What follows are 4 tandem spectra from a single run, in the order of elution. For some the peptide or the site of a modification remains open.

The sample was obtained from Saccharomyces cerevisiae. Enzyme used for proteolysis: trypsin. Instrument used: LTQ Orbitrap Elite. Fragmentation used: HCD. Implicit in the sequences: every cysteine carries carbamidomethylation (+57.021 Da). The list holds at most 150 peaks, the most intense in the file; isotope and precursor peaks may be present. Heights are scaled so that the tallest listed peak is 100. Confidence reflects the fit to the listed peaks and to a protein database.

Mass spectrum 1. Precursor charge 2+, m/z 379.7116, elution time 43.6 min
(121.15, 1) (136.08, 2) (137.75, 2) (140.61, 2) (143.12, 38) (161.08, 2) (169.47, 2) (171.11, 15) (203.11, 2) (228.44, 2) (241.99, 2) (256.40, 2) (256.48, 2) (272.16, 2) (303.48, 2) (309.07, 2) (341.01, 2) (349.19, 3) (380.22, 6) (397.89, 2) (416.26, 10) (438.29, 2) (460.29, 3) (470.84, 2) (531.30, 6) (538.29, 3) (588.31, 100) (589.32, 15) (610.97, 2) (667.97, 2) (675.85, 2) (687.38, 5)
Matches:
1. AVGDGIAR: 0.98
Precursor mass error: +0.5 ppm
Bonds covered: 4 of 7
Species: Saccharomyces cerevisiae
Residues whose order the peaks leave open: G5-R8
Peak annotations: 416.26 y4 | 531.30 y5 | 588.31 y6 | 687.38 y7 | 171.11 b2 | 143.12 a2 | 589.32 y6 iso1

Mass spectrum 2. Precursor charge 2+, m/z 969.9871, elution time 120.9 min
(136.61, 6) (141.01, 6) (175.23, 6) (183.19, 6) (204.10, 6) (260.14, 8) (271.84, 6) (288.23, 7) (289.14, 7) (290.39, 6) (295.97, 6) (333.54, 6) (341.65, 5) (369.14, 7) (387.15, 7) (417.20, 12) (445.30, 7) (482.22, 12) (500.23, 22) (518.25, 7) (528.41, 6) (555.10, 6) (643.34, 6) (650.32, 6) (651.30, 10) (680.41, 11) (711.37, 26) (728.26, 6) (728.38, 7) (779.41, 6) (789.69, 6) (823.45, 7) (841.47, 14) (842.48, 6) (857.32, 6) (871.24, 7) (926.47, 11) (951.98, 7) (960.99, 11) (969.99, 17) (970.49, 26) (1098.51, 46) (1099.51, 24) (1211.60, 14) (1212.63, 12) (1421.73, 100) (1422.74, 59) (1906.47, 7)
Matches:
1. ISDTTPLIGDFKPSGK[Succinyl]Y: 0.40
Peak annotations: 651.30 y5 | 779.41 y6 | 926.47 y7 | 1098.51 y9 | 1211.60 y10 | 1421.73 y12 | 711.37 y12++ | 417.20 b4 | 518.25 b5 | 728.38 b7 | 841.47 b8 | 500.23 b5-H2O | 823.45 b8-H2O | 960.99 p-H2O++ | 969.99 p++ | 643.34 internal PLIGDF | 842.48 b8 iso1 | 970.49 p++ iso1 | 1099.51 y9 iso1 | 1422.74 y12 iso1

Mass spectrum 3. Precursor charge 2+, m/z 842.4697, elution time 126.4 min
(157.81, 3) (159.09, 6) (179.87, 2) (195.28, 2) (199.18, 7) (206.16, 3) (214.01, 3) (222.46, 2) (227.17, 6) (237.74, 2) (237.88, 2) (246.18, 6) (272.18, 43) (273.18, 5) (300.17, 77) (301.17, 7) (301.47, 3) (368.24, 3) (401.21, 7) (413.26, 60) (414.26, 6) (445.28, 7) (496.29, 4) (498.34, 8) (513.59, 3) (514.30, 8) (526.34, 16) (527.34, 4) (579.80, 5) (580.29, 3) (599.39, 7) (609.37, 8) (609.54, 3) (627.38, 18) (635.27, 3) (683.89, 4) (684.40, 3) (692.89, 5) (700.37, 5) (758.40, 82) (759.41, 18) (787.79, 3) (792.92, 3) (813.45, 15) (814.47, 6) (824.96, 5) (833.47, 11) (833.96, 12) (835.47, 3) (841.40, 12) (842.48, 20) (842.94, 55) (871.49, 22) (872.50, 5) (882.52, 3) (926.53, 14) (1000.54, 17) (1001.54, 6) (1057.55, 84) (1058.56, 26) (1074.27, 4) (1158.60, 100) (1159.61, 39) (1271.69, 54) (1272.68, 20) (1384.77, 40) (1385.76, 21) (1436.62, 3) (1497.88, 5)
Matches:
1. WLLLTGEIPTDAQVK: 0.99
Precursor mass error: +0.3 ppm
Bonds covered: 9 of 14
Species: Saccharomyces cerevisiae
Residues whose order the peaks leave open: W1-L2, P9-D11, A12-Q13, V14-K15
Peak annotations: 246.18 y2 | 445.28 y4 | 758.40 y7 | 871.49 y8 | 1000.54 y9 | 1057.55 y10 | 1158.60 y11 | 579.80 y11++ | 1271.69 y12 | 1384.77 y13 | 692.89 y13++ | 300.17 b2 | 413.26 b3 | 526.34 b4 | 627.38 b5 | 684.40 b6 | 813.45 b7 | 926.53 b8 | 683.89 y13-H2O++ | 609.37 b5-H2O | 272.18 a2 | 498.34 a4 | 599.39 a5 | 833.47 p-H2O++ | 833.96 p-NH3++ | 199.18 internal LL-CO | 227.17 internal LL | 159.09 Imm-W | 273.18 a2 iso1 | 301.17 b2 iso1 | 414.26 b3 iso1 | 527.34 b4 iso1 | 759.41 y7 iso1 | 872.50 y8 iso1 | 1001.54 y9 iso1 | 1058.56 y10 iso1 | 1159.61 y11 iso1 | 1272.68 y12 iso1 | 1385.76 y13 iso1

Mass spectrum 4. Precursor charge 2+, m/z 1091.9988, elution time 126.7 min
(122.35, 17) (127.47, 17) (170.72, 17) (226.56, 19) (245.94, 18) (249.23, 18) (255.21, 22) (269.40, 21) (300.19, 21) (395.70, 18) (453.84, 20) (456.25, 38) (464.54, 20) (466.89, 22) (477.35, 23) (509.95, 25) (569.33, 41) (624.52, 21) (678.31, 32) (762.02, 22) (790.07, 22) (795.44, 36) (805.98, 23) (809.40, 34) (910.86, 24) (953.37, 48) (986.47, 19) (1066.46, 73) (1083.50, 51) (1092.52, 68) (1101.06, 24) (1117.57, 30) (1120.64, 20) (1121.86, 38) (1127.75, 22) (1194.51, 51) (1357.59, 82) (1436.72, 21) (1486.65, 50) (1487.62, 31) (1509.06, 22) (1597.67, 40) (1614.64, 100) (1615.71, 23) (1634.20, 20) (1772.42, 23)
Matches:
1. LLDNIQEYQLCDNFNHF: 0.90
Precursor mass error: +1.9 ppm
Bonds covered: 8 of 16
Species: Saccharomyces cerevisiae
Residues whose order the peaks leave open: L1-N4, C11-D12, N13-F17
Peak annotations: 678.31 y5 | 953.37 y7 | 1066.46 y8 | 1194.51 y9 | 1357.59 y10 | 1486.65 y11 | 1614.64 y12 | 456.25 b4 | 569.33 b5 | 1117.57 b9 | 1597.67 y12-NH3 | 809.40 b7-NH3 | 1083.50 p-NH3++